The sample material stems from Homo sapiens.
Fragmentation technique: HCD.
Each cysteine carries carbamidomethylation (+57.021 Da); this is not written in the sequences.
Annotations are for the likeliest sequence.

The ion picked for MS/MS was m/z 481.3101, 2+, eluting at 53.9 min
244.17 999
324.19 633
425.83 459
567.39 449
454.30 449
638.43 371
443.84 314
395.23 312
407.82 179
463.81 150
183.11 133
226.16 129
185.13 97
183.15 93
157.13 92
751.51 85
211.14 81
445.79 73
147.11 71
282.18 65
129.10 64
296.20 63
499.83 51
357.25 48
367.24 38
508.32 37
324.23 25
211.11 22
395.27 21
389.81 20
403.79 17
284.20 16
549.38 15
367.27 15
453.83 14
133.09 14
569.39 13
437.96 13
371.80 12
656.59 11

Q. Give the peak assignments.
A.
- y1 +K, 147.11
- y2 +P, 244.17
- y3 +I, 357.25
- y4 +P, 454.30
- y5 +L, 567.39
- y5(2+), 284.20
- y6 +A, 638.43
- y7 +L, 751.51
- b2 +[-17.0265]-QV, 211.11
- b3 +L, 324.19
- b4 +A, 395.23
- b5 +L, 508.32
- y1-18, 129.10
- y2-18, 226.16
- a2, 183.11
- a3, 296.20
- a4, 367.24
- internal LA-28, 157.13
- internal LP-28, 183.15
- internal LA, 185.13
- internal LP, 211.14
- internal ALP, 282.18
- internal LPI, 324.23

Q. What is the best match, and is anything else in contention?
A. [-17.0265]-QVLALPIPK [confident]

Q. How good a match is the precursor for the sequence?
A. The m/z calculates to 481.3077, so the error is +5.0 ppm.

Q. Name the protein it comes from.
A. WD repeat and SOCS box-containing protein 2 (WSB2, Q9NYS7), residues 385 to 393.

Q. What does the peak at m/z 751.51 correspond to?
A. You are looking at y7 at m/z 751.51, which corresponds to the last 7 residues (LALPIPK), charge 1+.

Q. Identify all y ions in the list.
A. y1, y2, y3, y4, y5, y6 and y7.